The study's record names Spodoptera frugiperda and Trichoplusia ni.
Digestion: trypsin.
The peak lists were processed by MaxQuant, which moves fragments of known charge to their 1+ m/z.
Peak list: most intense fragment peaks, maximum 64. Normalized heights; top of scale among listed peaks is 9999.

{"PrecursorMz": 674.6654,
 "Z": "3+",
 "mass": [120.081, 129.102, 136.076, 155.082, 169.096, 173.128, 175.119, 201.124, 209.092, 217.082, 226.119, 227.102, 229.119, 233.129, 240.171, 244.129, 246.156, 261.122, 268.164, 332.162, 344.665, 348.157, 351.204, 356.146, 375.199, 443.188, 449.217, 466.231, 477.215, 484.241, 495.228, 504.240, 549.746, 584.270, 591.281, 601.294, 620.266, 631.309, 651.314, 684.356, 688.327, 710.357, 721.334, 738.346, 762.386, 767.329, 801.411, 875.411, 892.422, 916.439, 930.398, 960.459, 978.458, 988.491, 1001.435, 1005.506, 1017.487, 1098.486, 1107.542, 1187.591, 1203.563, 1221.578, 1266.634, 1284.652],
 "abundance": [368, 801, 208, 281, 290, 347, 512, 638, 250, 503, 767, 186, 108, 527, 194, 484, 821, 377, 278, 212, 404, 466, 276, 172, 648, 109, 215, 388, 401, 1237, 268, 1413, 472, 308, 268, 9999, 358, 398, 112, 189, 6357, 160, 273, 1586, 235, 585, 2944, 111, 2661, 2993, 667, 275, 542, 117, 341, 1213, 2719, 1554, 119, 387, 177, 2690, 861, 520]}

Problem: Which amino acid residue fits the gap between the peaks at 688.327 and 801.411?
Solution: Taking the difference yields 113.084, in agreement with leucine or isoleucine (L/I), residue mass 113.084.

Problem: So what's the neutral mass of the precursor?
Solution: Taking the proton mass 1.00728 off the m/z and then multiplying by 3 gives 2020.974 Da.

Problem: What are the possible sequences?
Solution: DKPYSFPGLTDLSPEEAR - 98%

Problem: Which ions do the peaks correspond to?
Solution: y1 at 175.119; y2 at 246.156; y3 at 375.199; y5 at 601.294; y6 at 688.327; y6^2 at 344.665; y7 at 801.411; y8 at 916.439; y9 at 1017.487; y11 at 1187.591; y12 at 1284.652; b2 at 244.129; b5 at 591.281; b6 at 738.346; b8 at 892.422; b9 at 1005.506; b11 at 1221.578; y5-NH3 at 584.270; y12-H2O at 1266.634; b2-H2O at 226.119; b2-NH3 at 227.102; b11-H2O at 1203.563; internal PG at 155.082; internal LS-CO at 173.128; internal LS at 201.124; internal TD at 217.082; internal DL at 229.119; internal PY-CO at 233.129; internal PY at 261.122; internal PGL at 268.164; internal SFP at 332.162; internal PYS at 348.157; internal PEE at 356.146; internal PGLTD at 484.241; immonium F at 120.081; immonium Y at 136.076

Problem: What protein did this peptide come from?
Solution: Nucleoporin NUP42 (LOC113503862, A0A7E5WM20, Trichoplusia ni), residues 83 to 100.